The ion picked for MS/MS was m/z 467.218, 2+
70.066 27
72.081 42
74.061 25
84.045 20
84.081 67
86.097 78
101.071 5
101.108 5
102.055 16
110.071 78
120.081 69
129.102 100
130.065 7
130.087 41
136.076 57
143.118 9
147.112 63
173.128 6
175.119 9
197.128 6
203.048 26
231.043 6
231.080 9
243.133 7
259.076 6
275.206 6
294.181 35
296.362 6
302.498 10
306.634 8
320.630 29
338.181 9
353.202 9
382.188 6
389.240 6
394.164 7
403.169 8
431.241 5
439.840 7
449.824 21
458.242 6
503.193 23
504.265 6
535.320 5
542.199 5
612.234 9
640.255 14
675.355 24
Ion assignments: 70.066 is imm P | 84.081 is imm K-NH3 | 101.108 is imm K | 110.071 is imm H | 120.081 is imm F | 129.102 is y1-H2O | 130.087 is y1-NH3 | 147.112 is y1 | 231.080 is a2 | 259.076 is b2 | 294.181 is y2 | 320.630 is b5++ | 338.181 is y5++ | 382.188 is PFH internal | 394.164 is b6++ | 431.241 is y3 | 503.193 is b4 | 640.255 is b5 | 675.355 is y5
Top candidate: M[Oxidation]E[Dehydrated]PFHFK (90%)
Modifications: oxidation on M1 and dehydration on E2 | Elemental formula: C45H60N10O10S | Theoretical neutral mass: 932.4215 Da | Intensity explained: 59% | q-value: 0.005 | Protein match: Plasma protease C1 inhibitor (SERPING1, P05155) | Protein positions: 310-316 | Measured neutral mass: 932.421 Da

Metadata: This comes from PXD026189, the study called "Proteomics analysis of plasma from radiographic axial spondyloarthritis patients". The sample analysed here came from Homo sapiens. The sample: material: depleted plasma; time: baseline; treatment: none (pre-treatment); clinical group: axial spondyloarthritis, responder. Digestion of the proteins employed trypsin. The instrument used was Q Exactive HF.